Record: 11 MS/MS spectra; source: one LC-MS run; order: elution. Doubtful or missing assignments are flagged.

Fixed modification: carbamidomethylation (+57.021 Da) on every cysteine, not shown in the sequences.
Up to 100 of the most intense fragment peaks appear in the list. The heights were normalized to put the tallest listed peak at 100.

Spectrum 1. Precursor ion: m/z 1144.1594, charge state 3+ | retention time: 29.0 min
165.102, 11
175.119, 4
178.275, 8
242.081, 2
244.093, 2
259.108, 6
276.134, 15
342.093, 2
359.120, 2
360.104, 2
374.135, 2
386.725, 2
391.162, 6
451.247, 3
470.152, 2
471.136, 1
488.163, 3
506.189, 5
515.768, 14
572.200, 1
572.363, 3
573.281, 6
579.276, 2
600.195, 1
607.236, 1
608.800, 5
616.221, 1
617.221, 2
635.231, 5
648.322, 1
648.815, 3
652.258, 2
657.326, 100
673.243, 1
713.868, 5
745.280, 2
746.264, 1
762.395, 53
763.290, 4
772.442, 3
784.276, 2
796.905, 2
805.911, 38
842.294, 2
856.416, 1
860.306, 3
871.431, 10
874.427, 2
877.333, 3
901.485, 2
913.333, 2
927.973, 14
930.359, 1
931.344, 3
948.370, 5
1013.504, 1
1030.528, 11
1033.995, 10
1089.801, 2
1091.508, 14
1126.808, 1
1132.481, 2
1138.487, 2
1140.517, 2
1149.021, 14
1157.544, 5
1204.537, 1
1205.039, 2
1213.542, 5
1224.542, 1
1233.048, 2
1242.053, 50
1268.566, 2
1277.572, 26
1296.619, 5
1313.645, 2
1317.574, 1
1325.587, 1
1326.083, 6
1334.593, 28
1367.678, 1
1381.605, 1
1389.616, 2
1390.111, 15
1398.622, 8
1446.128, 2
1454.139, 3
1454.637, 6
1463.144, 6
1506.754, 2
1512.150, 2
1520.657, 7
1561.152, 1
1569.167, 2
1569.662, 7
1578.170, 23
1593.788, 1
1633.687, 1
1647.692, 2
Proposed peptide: FQDDEQNAGEDDN[Ammonia-loss]DIMSPLPADEEAELQRR
Confidence: fair
Runners-up: none
Matched peaks:
175.119 y1
244.093 QD internal
259.108 b2-NH3
276.134 b2
342.093 DDE-H2O internal
359.120 QDD internal
360.104 DDE internal
374.135 b3-NH3
386.725 y6++
391.162 b3
451.247 y7++
488.163 QDDE internal
506.189 b4
515.768 y8++
572.363 y4
573.281 y9++
607.236 a5
608.800 y10++
617.221 b5-H2O
635.231 b5
648.322 y11-H2O++
648.815 y11-NH3++
657.326 y11++
713.868 y12++
745.280 b6-H2O
746.264 b6-NH3
762.395 y13++
763.290 b6
772.442 y6
796.905 y14-H2O++
805.911 y14++
860.306 b7-NH3
871.431 y15++
877.333 b7
901.485 y7
927.973 y16++
930.359 b8-H2O
931.344 b8-NH3
948.370 b8
1013.504 y8-NH3
1030.528 y8
1033.995 y18++
1091.508 y19++
1138.487 parent-NH3+++
1140.517 y20-NH3++
1149.021 y20++
1204.537 y21-H2O++
1205.039 y21-NH3++
1213.542 y21++
1233.048 y22-H2O++
1242.053 y22++
1268.566 y23-H2O++
1277.572 y23++
1296.619 y11-NH3
1313.645 y11
1325.587 y24-H2O++
1326.083 y24-NH3++
1334.593 y24++
1389.616 y25-H2O++
1390.111 y25-NH3++
1398.622 y25++
1454.139 y26-H2O++
1454.637 y26-NH3++
1463.144 y26++
1506.754 y13-NH3
1512.150 y27-NH3++
1520.657 y27++
1569.167 y28-H2O++
1569.662 y28-NH3++
1578.170 y28++
1593.788 y14-NH3
1633.687 y29-NH3++

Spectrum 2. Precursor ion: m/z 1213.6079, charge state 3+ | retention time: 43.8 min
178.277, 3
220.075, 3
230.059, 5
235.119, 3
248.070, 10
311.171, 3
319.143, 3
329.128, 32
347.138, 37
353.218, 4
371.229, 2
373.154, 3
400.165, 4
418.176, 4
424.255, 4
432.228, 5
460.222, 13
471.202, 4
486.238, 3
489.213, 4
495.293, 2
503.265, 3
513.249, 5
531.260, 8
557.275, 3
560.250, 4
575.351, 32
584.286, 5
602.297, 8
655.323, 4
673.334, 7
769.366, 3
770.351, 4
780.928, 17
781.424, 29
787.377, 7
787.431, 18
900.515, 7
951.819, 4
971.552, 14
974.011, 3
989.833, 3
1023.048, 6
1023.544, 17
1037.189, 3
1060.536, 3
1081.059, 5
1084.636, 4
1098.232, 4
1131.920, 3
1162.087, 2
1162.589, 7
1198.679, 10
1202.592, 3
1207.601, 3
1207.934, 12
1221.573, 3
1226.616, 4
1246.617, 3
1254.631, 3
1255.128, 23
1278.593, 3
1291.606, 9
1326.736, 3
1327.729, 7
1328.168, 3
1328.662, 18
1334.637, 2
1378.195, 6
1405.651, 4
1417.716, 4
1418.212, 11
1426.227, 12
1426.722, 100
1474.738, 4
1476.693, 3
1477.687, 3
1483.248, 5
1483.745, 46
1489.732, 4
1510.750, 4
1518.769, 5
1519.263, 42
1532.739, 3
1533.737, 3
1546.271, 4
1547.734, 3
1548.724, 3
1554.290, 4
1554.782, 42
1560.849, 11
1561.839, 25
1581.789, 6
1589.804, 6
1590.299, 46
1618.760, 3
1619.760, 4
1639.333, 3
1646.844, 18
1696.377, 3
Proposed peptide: CSVIAAANPVFGQYDVNRDPHQ[Deamidated]NIALPDSLLSR
Confidence: tentative
Runners-up: CSVIAAANPVFGQYDVN[Deamidated]RDPHQNIALPDSLLSR - tentative
Positional isomers that this scan does not fully resolve.
Matched peaks (best match):
220.075 a2
230.059 b2-H2O
235.119 PH internal
248.070 b2
311.171 NPV internal
319.143 a3
329.128 b3-H2O
347.138 b3
371.229 SVIA internal
432.228 a4
460.222 b4
503.265 a5
513.249 b5-H2O
531.260 b5
575.351 y5
584.286 b6-H2O
602.297 b6
655.323 b7-H2O
673.334 b7
769.366 b8-H2O
770.351 b8-NH3
781.424 y14++
787.377 b8
787.431 y7
900.515 y8
971.552 y9
974.011 y17++
1023.544 y18++
1081.059 y19++
1084.636 y10
1098.232 y30+++
1162.589 y20++
1198.679 y11
1207.601 parent-H2O+++
1207.934 parent-NH3+++
1226.616 y21++
1246.617 y22-NH3++
1255.128 y22++
1327.729 y12
1328.662 y23++
1334.637 b24++
1378.195 y24++
1417.716 y25-H2O++
1418.212 y25-NH3++
1426.722 y25++
1474.738 y26-H2O++
1483.745 y26++
1510.750 y27-NH3++
1519.263 y27++
1532.739 b28++
1546.271 y28-NH3++
1554.782 y28++
1561.839 y14
1581.789 y29-NH3++
1590.299 y29++
1646.844 y30++
1696.377 y31++

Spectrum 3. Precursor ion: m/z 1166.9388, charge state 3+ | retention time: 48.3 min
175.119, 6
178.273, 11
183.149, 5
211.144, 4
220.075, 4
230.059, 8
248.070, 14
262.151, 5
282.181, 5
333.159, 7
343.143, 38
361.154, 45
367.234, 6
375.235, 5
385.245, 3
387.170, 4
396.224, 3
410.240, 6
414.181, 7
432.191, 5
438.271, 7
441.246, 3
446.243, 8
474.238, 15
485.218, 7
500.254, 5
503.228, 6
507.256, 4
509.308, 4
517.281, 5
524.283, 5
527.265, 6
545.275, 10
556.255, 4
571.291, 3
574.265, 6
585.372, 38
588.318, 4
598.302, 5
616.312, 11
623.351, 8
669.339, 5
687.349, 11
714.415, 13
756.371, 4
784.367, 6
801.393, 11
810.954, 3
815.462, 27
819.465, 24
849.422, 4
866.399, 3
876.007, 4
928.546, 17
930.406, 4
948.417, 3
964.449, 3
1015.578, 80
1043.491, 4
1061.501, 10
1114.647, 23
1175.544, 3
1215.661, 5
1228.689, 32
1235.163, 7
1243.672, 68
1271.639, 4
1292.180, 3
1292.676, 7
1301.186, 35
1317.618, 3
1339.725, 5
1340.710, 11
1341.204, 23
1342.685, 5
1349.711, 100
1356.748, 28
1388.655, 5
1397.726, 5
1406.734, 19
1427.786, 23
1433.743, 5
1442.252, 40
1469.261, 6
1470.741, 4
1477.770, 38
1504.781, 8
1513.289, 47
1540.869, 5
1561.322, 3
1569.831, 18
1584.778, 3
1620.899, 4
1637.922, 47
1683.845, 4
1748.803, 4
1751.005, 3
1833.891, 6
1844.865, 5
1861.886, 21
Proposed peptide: CSIIAAANPN[Deamidated]GGRYNSTLPLAQNVSLTEPILSR
Confidence: good
Runners-up: none
Matched peaks:
175.119 y1
183.149 LP-CO internal
211.144 LP internal
220.075 a2
230.059 b2-H2O
248.070 b2
262.151 y2
282.181 PLA internal
333.159 a3
343.143 b3-H2O
361.154 b3
375.235 y3
385.245 SIIA internal
410.240 PLAQ internal
446.243 a4
474.238 b4
517.281 a5
524.283 PLAQN internal
527.265 b5-H2O
545.275 b5
585.372 y5
588.318 a6
598.302 b6-H2O
616.312 b6
623.351 PLAQNV internal
669.339 b7-H2O
687.349 b7
714.415 y6
784.367 b8-NH3
801.393 b8
810.954 y15-NH3++
815.462 y7
819.465 y15++
866.399 b17-NH3++
876.007 y16++
928.546 y8
1015.578 y9
1114.647 y10
1228.689 y11
1235.163 y23-NH3++
1243.672 y23++
1292.180 y24-H2O++
1292.676 y24-NH3++
1301.186 y24++
1339.725 y12-NH3
1340.710 y25-H2O++
1341.204 y25-NH3++
1342.685 b26++
1349.711 y25++
1356.748 y12
1397.726 y26-H2O++
1406.734 y26++
1427.786 y13
1433.743 y27-NH3++
1442.252 y27++
1469.261 y28-NH3++
1477.770 y28++
1504.781 y29-NH3++
1513.289 y29++
1540.869 y14
1561.322 y30-NH3++
1569.831 y30++
1620.899 y15-NH3
1637.922 y15
1748.803 b17
1751.005 y16
1833.891 a18
1844.865 b18-NH3
1861.886 b18

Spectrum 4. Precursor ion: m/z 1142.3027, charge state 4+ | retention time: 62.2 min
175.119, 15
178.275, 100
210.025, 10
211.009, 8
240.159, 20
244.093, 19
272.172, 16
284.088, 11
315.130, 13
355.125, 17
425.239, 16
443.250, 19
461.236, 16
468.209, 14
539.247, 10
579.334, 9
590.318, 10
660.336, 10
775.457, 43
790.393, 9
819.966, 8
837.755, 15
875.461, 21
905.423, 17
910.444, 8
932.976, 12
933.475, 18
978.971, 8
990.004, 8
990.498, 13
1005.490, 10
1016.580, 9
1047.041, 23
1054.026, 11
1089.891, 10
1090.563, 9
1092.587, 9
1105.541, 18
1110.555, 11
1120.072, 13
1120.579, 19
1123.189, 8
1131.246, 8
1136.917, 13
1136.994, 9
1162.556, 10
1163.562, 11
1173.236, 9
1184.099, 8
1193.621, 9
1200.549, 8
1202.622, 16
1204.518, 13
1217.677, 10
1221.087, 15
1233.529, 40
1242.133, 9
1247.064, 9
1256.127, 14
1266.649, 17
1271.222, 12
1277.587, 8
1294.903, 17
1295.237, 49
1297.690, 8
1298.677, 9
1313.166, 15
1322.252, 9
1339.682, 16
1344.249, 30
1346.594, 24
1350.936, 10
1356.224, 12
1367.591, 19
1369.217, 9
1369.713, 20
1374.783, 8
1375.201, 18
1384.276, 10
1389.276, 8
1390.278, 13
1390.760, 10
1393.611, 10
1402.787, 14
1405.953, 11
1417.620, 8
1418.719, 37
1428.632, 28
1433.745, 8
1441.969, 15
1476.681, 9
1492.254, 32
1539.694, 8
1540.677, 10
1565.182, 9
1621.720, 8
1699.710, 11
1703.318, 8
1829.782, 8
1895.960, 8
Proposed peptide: RDIYVLDAHRPWNLDNIFGSQIIQCFDDGTVDDTLGEQK picked at isotope +2
Confidence: fair
Runners-up: RDIYVLDAHRPWNLDN[Deamidated]IFGSQIIQCFDDGTVDDTLGEQK picked at isotope +1 - speculative; RDIYVLDAHRPWN[Deamidated]LDNIFGSQIIQCFDDGTVDDTLGEQK picked at isotope +1 - speculative
The 1 Da shift has two readings: isotope or deamidation.
Matched peaks (best match):
461.236 y4
660.336 b16+++
790.393 y7
837.755 b21+++
875.461 b7
905.423 y8
932.976 b15++
933.475 b15++ isotope
990.004 b16++
990.498 b16++ isotope
1105.541 y10
1120.072 b18++
1120.579 b18++ isotope
1162.556 y11
1163.562 y11 isotope
1256.127 b21++
1277.587 y12
1369.217 b23++
1369.713 b23++ isotope
1539.694 y14
1699.710 y15

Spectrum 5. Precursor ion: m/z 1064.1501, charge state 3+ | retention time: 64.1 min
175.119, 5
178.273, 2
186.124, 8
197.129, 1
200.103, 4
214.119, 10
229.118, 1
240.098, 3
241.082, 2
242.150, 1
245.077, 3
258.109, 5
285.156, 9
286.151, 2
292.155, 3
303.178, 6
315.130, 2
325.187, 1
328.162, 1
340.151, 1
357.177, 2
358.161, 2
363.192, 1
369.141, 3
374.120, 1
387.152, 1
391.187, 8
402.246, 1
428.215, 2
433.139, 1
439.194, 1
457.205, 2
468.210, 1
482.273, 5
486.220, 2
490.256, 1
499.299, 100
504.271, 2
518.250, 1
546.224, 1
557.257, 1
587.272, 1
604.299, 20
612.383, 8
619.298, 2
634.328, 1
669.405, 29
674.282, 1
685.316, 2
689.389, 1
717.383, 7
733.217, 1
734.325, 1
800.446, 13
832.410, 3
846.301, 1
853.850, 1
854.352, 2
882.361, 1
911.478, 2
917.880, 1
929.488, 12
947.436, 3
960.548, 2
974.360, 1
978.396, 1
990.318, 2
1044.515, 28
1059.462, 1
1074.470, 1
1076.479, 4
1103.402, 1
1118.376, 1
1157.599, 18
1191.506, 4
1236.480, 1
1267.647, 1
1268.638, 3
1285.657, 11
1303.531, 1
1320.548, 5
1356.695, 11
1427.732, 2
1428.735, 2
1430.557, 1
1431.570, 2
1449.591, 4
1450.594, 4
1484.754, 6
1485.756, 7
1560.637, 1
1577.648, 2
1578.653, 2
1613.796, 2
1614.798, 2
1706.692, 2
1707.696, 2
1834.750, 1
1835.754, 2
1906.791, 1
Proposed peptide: RNVAYIDDEDEEQEGAAQLDEMGLPVQR
Confidence: good
Runners-up: none
Matched peaks:
175.119 y1
186.124 NV-CO internal
197.129 PV internal
200.103 AQ internal
214.119 NV internal
229.118 ID internal
240.098 EQ-H2O internal
242.150 QL internal
245.077 DE internal
258.109 EQ internal
285.156 NVA internal
286.151 y2-NH3
303.178 y2
315.130 QEG internal
325.187 PVQ internal
328.162 GAAQ internal
340.151 LDE-H2O internal
357.177 QLD internal
358.161 LDE internal
369.141 EEQ-H2O internal
374.120 EDE internal
387.152 EEQ internal
402.246 y3
428.215 AQLD internal
433.139 DEMG internal
482.273 y4-NH3
486.220 QLDE internal
499.299 y4
612.383 y5
634.328 y11-H2O++
669.405 y6
800.446 y7
911.478 y8-H2O
929.488 y8
1044.515 y9
1157.599 y10
1267.647 y11-H2O
1268.638 y11-NH3
1285.657 y11
1356.695 y12
1427.732 y13
1428.735 y13 isotope
1484.754 y14
1485.756 y14 isotope
1560.637 b13-NH3
1613.796 y15
1614.798 y15 isotope

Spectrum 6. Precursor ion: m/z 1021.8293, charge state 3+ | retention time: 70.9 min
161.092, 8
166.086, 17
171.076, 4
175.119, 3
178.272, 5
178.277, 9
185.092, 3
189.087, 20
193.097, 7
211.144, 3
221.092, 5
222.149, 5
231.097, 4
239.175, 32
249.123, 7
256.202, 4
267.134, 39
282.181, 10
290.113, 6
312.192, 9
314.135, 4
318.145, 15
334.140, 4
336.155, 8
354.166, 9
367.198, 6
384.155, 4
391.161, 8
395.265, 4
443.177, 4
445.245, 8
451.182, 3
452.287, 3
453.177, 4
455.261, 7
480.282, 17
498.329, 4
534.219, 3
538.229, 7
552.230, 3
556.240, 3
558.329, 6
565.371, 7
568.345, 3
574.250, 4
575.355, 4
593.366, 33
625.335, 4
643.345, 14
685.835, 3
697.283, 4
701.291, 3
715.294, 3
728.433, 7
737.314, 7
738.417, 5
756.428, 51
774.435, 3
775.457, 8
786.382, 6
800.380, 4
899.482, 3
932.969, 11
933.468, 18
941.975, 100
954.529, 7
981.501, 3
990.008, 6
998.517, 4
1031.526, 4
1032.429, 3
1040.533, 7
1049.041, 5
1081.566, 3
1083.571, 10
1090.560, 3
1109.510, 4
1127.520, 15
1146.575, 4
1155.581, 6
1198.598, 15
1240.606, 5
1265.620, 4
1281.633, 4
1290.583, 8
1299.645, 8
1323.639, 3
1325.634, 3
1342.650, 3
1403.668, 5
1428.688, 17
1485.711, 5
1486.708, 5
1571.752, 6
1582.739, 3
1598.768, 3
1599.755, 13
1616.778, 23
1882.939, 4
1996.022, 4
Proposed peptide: IPTPAIYPTEDTEGNK[Acetyl]LTTEYGYSTFI
Confidence: firm
Runners-up: none
Matched peaks:
161.092 ST-CO internal
171.076 ST-H2O internal
189.087 ST internal
193.097 YG-CO internal
211.144 b2
221.092 YG internal
231.097 TE internal
249.123 TF internal
282.181 PAI internal
312.192 b3
318.145 STF-H2O internal
336.155 STF internal
367.198 PTPA internal
384.155 YGY internal
443.177 PTED internal
445.245 PAIY internal
451.182 TEYG internal
452.287 a5
455.261 GNK[Acetyl]L internal
480.282 b5
565.371 a6
575.355 b6-H2O
593.366 b6
643.345 PTPAIY internal
728.433 a7
738.417 b7-H2O
756.428 b7
932.969 b17-H2O++
933.468 b17-NH3++
941.975 b17++
954.529 b9
1083.571 b10
1198.598 b11
1281.633 b12-H2O
1299.645 b12
1428.688 b13
1485.711 b14
1486.708 b14 isotope
1571.752 a15
1582.739 b15-NH3
1599.755 b15
1882.939 b17

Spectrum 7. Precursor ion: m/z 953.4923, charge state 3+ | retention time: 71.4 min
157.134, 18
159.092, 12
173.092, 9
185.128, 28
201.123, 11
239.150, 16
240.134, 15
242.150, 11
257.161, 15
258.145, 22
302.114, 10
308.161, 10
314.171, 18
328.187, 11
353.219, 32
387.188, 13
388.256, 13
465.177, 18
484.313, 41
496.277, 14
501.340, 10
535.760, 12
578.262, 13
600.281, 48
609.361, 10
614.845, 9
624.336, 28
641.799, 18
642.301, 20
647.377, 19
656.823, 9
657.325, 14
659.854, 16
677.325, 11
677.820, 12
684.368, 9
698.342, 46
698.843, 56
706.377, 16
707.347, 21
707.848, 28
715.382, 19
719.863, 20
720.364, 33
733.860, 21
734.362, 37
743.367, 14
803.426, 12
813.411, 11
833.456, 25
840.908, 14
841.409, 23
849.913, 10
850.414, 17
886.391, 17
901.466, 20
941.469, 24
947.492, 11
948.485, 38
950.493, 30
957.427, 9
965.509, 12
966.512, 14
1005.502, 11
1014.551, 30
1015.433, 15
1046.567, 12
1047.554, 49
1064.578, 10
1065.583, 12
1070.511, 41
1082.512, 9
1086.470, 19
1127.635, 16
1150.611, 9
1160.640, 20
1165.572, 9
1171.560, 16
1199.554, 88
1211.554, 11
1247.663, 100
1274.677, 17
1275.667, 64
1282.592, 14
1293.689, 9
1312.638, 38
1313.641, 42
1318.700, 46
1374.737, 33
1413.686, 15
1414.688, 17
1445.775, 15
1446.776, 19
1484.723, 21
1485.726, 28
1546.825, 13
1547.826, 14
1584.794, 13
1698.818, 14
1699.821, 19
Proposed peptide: unidentified

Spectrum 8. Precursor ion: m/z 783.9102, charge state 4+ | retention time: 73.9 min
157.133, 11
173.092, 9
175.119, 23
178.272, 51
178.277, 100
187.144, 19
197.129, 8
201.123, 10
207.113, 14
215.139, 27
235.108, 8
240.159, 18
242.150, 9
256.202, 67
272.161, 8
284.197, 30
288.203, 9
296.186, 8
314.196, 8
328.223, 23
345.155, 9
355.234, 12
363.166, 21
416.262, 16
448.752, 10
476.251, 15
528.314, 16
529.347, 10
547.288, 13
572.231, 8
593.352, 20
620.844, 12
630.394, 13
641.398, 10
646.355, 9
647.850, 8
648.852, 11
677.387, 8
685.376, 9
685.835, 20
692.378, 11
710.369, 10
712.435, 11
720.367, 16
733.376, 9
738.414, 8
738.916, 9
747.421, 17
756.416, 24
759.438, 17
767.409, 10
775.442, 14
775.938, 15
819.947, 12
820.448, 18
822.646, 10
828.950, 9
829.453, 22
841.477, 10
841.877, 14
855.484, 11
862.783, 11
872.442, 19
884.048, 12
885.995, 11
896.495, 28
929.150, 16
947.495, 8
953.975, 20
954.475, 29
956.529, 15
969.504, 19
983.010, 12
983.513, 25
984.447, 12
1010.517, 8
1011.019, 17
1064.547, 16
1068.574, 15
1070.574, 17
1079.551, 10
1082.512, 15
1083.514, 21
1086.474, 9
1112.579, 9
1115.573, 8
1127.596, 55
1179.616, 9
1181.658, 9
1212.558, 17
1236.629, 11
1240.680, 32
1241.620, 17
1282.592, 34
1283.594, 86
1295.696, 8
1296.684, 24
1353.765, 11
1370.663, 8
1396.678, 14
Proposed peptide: GGM[Oxidation]NQSNSNTLIGFKTLILGNTVYPLHAR
Confidence: good
Runners-up: none
Matched peaks:
175.119 y1
593.352 y5
620.844 y11++
677.387 y12++
756.416 y6
775.442 y14-H2O++
775.938 y14-NH3++
855.484 y7
956.529 y8
1070.574 y9
1127.596 y10
1240.680 y11
1353.765 y12

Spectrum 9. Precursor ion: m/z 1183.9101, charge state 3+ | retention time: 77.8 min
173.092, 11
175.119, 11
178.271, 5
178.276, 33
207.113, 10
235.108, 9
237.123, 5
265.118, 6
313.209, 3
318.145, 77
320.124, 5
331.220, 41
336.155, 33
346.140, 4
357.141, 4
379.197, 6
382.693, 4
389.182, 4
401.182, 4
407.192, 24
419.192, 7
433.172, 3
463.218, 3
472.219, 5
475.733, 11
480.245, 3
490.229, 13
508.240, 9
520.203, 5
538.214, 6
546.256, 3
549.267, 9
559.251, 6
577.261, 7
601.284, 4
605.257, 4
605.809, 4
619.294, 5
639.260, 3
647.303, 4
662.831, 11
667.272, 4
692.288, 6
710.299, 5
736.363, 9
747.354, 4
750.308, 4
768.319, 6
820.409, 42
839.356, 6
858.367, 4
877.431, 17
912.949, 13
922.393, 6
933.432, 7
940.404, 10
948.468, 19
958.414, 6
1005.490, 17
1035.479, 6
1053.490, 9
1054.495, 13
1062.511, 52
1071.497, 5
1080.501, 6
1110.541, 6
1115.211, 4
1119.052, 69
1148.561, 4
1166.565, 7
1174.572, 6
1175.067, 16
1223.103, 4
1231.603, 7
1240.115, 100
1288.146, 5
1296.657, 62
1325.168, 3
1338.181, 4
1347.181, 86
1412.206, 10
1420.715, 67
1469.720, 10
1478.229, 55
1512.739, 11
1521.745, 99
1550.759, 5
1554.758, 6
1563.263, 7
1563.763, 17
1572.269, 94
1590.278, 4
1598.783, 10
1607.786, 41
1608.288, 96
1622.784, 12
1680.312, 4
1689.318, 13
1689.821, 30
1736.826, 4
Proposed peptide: ATYATSDFTLLELNNAANPAFNLFWAGW[Trp->Kynurenin]DRR
Confidence: good
Runners-up: none
Matched peaks:
173.092 b2
175.119 y1
207.113 YA-CO internal
235.108 YA internal
237.123 TY-CO internal
265.118 TY internal
313.209 y2-H2O
318.145 b3-H2O
331.220 y2
336.155 b3
379.197 a4
382.693 y6++
389.182 b4-H2O
407.192 b4
475.733 y7++
480.245 a5
490.229 b5-H2O
508.240 b5
549.267 y8++
577.261 b6-H2O
605.809 y9++
619.294 y4-NH3
662.831 y10++
692.288 b7-H2O
710.299 b7
736.363 y11++
747.354 y6-NH3
820.409 y13++
839.356 b8-H2O
877.431 y14++
912.949 y15++
933.432 y7-NH3
940.404 b9-H2O
948.468 y16++
958.414 b9
1005.490 y17++
1053.490 b10-H2O
1062.511 y18++
1071.497 b10
1080.501 y8-NH3
1110.541 y19-NH3++
1119.052 y19++
1166.565 b11-H2O
1174.572 y20-H2O++
1175.067 y20-NH3++
1231.603 y21-NH3++
1240.115 y21++
1288.146 y22-NH3++
1296.657 y22++
1338.181 y23-H2O++
1347.181 y23++
1412.206 y24-NH3++
1420.715 y24++
1469.720 y25-NH3++
1478.229 y25++
1512.739 y26-H2O++
1521.745 y26++
1563.263 y27-H2O++
1563.763 y27-NH3++
1572.269 y27++
1598.783 y28-H2O++
1607.786 y28++
1608.288 y28++ isotope
1622.784 y13-NH3
1680.312 y29-H2O++
1689.318 y29++
1689.821 y29++ isotope
1736.826 y14-NH3

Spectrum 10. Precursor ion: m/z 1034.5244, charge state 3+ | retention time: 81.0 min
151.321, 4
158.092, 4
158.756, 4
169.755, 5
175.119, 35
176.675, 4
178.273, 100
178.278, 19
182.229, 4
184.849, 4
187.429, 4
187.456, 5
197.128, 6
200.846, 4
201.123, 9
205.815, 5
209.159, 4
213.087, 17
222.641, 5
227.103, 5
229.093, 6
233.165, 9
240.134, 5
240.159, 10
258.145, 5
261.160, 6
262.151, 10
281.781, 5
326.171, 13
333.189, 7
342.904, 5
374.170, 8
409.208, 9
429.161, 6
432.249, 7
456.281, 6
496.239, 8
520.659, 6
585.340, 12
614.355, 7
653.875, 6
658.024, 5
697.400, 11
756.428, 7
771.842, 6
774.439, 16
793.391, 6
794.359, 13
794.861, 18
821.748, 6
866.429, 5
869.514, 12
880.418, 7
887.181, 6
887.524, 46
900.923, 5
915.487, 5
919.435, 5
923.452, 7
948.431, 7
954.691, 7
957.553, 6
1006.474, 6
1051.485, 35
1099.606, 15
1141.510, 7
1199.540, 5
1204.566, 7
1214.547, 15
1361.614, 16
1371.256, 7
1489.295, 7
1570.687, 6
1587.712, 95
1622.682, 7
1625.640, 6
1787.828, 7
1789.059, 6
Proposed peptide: RFKSIAAIPDLTSLPEFYGNSSELMASR picked at isotope +1
Confidence: good
Runners-up: none
Matched peaks:
158.092 y1-NH3
175.119 y1
262.151 y2
326.171 IPD internal
333.189 y3
374.170 PEF internal
793.391 y7
794.359 y14++
794.861 y14++ isotope
880.418 y8
1051.485 y10
1214.547 y11
1361.614 y12
1570.687 y14-NH3
1587.712 y14
1787.828 y16

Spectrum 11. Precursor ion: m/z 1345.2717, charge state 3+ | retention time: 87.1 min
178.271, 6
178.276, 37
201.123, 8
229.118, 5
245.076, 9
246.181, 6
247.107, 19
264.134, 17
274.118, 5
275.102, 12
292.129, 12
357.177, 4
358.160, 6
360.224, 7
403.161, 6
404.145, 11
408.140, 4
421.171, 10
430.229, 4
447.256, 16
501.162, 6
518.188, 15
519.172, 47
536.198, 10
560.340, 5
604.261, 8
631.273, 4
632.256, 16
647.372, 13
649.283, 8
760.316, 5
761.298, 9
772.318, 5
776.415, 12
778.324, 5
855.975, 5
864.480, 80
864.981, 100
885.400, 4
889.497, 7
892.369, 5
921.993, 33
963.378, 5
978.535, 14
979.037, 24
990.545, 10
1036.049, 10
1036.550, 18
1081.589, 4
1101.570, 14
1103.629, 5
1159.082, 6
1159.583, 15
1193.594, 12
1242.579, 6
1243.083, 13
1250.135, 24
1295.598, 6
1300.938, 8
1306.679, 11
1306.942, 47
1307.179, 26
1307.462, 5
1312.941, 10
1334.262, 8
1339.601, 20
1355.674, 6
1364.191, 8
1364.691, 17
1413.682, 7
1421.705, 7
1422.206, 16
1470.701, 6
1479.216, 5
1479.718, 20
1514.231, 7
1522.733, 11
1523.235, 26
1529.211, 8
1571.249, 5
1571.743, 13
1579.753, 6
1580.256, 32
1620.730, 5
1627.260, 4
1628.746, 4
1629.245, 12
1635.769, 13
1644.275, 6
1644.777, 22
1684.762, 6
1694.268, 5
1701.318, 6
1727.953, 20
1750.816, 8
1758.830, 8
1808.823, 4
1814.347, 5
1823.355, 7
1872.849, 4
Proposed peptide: QYEDLENSDDDLLS[Phospho]DMDIDPLREELTLESLSNVK
Confidence: firm
Runners-up: none
Matched peaks:
201.123 SL internal
229.118 DL internal
245.076 ED internal
246.181 y2
264.134 a2
274.118 b2-H2O
275.102 b2-NH3
292.129 b2
357.177 LEN internal
358.160 EDL internal
360.224 y3
403.161 b3-H2O
404.145 b3-NH3
408.140 YED internal
421.171 b3
430.229 y4-NH3
447.256 y4
518.188 b4-H2O
519.172 b4-NH3
536.198 b4
560.340 y5
631.273 b5-H2O
632.256 b5-NH3
647.372 y6
649.283 b5
760.316 b6-H2O
761.298 b6-NH3
776.415 y7
778.324 b6
864.480 y15++
864.981 y15++ isotope
889.497 y8
892.369 b7
921.993 y16++
978.535 y17++
979.037 y17++ isotope
990.545 y9
1036.049 y18++
1036.550 y18++ isotope
1101.570 y19++
1103.629 y10
1159.082 y20++
1159.583 y20++ isotope
1193.594 y21-H3PO4++
1242.579 y21++
1243.083 y21++ isotope
1250.135 y22-H3PO4++
1306.679 y23-H3PO4++
1307.179 y23-H3PO4++ isotope
1307.462 b11-NH3
1339.601 parent-NH3+++
1355.674 y23++
1364.191 y24-H3PO4++
1364.691 y24-H3PO4++ isotope
1421.705 y25-H3PO4++
1422.206 y25-H3PO4++ isotope
1470.701 y25++
1479.216 y26-H3PO4++
1522.733 y27-H3PO4++
1523.235 y27-H3PO4++ isotope
1579.753 y28-H3PO4++
1628.746 y28++
1629.245 y28++ isotope
1644.275 y29-H3PO4++
1684.762 y29-NH3++
1727.953 y15

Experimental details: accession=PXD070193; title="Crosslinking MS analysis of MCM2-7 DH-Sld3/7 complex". Species of origin: Saccharomyces cerevisiae. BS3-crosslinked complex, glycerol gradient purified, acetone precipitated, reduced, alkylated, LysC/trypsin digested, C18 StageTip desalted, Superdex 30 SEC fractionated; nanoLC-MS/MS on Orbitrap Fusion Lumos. Sample conditions: run type: fraction series; material: purified MCM2-7 double hexamer-Sld3/Sld7 protein complex; treatment: BS3 crosslinking; dose: 5 mM BS3; extract: tryptic peptides, size exclusion enriched crosslinked peptides; fraction: SEC fraction 6. Protease used: trypsin. MS/MS acquired on Orbitrap Fusion Lumos.